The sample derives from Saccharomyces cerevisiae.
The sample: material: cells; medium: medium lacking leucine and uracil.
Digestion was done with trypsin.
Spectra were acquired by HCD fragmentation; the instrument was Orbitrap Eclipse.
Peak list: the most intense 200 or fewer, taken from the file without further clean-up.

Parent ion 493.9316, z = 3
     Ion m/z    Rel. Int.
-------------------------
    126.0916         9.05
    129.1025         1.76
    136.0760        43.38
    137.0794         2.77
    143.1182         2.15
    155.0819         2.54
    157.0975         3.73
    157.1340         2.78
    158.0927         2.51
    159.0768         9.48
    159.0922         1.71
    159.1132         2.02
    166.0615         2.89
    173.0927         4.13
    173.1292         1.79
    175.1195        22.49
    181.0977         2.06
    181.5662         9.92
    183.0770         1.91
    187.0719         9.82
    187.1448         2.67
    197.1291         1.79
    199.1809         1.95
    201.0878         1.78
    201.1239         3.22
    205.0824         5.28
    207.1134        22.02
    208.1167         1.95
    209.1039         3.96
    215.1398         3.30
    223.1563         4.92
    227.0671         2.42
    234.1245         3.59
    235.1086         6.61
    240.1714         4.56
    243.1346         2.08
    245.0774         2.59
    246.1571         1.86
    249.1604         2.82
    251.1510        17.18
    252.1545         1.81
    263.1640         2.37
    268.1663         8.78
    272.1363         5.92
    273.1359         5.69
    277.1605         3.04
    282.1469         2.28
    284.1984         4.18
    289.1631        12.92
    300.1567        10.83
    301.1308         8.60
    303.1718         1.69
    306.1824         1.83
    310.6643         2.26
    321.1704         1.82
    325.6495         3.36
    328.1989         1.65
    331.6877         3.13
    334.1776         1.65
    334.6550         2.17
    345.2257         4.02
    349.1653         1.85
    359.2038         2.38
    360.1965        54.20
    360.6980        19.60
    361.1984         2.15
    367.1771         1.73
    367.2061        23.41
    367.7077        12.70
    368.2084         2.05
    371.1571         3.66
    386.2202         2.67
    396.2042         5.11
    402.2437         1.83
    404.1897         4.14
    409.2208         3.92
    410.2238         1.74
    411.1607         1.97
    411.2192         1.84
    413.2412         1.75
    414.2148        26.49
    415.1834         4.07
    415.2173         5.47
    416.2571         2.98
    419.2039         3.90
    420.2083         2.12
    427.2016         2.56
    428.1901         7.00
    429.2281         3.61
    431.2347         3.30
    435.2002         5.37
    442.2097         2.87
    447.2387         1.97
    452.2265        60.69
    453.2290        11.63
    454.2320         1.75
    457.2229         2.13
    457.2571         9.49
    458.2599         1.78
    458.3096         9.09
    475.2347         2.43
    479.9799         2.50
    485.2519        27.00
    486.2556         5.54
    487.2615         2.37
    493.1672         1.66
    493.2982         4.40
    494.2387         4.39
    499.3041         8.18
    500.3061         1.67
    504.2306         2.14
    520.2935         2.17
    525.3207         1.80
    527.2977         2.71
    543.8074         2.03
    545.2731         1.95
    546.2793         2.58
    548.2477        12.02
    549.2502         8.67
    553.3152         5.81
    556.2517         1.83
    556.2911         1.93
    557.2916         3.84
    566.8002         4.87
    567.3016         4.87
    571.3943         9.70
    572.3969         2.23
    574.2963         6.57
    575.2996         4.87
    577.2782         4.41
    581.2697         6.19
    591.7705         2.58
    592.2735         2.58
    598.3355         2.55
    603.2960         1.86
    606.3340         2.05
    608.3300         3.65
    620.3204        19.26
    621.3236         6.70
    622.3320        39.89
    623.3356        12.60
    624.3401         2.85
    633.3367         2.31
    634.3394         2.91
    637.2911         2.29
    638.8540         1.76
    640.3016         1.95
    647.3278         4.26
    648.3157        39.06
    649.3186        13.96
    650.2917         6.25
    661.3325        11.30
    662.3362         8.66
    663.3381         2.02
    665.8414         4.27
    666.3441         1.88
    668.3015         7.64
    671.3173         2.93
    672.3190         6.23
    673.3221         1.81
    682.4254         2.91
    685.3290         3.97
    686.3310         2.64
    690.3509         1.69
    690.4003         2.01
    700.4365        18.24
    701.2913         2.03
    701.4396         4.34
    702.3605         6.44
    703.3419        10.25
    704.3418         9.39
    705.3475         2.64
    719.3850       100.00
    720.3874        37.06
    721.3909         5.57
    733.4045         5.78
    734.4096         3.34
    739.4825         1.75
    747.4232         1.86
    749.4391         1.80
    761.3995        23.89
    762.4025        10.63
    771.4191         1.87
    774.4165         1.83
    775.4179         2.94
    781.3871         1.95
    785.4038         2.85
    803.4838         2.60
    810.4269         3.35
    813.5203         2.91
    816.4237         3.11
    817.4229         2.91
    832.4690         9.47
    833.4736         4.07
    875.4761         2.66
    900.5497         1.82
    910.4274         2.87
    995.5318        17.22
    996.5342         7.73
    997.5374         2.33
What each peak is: {"175.1195": "y1", "289.1631": "y2", "452.2265": "y3", "622.3320": "y4", "719.3850": "y5", "360.1965": "y5++", "832.4690": "y6", "995.5318": "y7", "566.8002": "y8++", "235.1086": "b2", "485.2519": "b4", "648.3157": "b5", "761.3995": "b6", "158.0927": "y1-NH3", "272.1363": "y2-NH3", "435.2002": "y3-NH3", "702.3605": "y5-NH3", "234.1245": "b4-H2O++", "207.1134": "a2", "457.2571": "a4", "620.3204": "a5", "733.4045": "a6", "223.1563": "LH-CO internal", "240.1714": "PK[Acetyl]-CO internal", "251.1510": "LH internal", "268.1663": "PK[Acetyl] internal", "273.1359": "HY-CO internal", "301.1308": "HY internal", "306.1824": "K[Acetyl]Y-CO internal", "334.1776": "K[Acetyl]Y internal", "414.2148": "YLH internal", "527.2977": "LHYI internal", "545.2731": "PK[Acetyl]YN internal", "577.2782": "YLHY internal", "126.0916": "Imm-K(ac)-NH3", "136.0760": "Imm-Y", "143.1182": "Imm-K(ac)", "137.0794": "Imm-Y iso1", "208.1167": "a2 iso1", "252.1545": "LH internal iso1", "360.6980": "y5++ iso1", "361.1984": "y5++ iso2", "415.2173": "YLH internal iso1", "453.2290": "y3 iso1", "454.2320": "y3 iso2", "458.2599": "a4 iso1", "486.2556": "b4 iso1", "487.2615": "b4 iso2", "567.3016": "y8++ iso1", "621.3236": "a5 iso1", "623.3356": "y4 iso1", "624.3401": "y4 iso2", "649.3186": "b5 iso1", "720.3874": "y5 iso1", "721.3909": "y5 iso2", "734.4096": "a6 iso1", "762.4025": "b6 iso1", "833.4736": "y6 iso1", "996.5342": "y7 iso1", "997.5374": "y7 iso2"}
Candidates: {"AYLHYIPK[Acetyl]YNR": "99%"}
Chemical formula: C71H102N18O17
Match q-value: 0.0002
Protein's organism: Saccharomyces cerevisiae
Residues whose order the peaks leave open: A1-Y2